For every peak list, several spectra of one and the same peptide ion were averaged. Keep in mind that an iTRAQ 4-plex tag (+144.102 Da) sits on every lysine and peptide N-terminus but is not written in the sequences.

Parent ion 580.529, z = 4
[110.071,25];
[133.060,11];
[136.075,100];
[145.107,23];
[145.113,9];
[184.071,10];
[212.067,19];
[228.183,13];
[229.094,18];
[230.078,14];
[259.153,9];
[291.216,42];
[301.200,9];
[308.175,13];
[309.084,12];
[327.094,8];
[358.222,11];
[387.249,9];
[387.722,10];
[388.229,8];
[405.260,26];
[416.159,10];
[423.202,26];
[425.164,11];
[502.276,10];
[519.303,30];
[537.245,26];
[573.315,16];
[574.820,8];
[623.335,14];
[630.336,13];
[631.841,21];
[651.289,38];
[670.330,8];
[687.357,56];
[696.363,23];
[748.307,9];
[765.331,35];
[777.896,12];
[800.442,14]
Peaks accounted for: 291.216 -> y1 +K, 405.260 -> y2 +N, 519.303 -> y3 +N, 574.820 -> y7++, 631.841 -> y8++ +N, 696.363 -> y9++ +E, 777.896 -> y10++ +Y, 308.175 -> b1 +Y, 423.202 -> b2 +D, 537.245 -> b3 +N, 651.289 -> b4 +N, 765.331 -> b5 +N, 387.249 -> y2-H2O, 388.229 -> y2-NH3, 502.276 -> y3-NH3, 630.336 -> y4-H2O, 687.357 -> y9-H2O++, 748.307 -> b5-NH3, 229.094 -> int NN, 230.078 -> int DN, 136.075 -> Y immonium, 145.113 -> whole tag
Assignment: YDNNNYENKNNENNK (firm, 99%)
Backbone bonds with an ion: 11 of 14 | Residues whose order the peaks leave open: K9-E12

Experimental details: Taxonomy: Plasmodium falciparum. Fragmentation = HCD.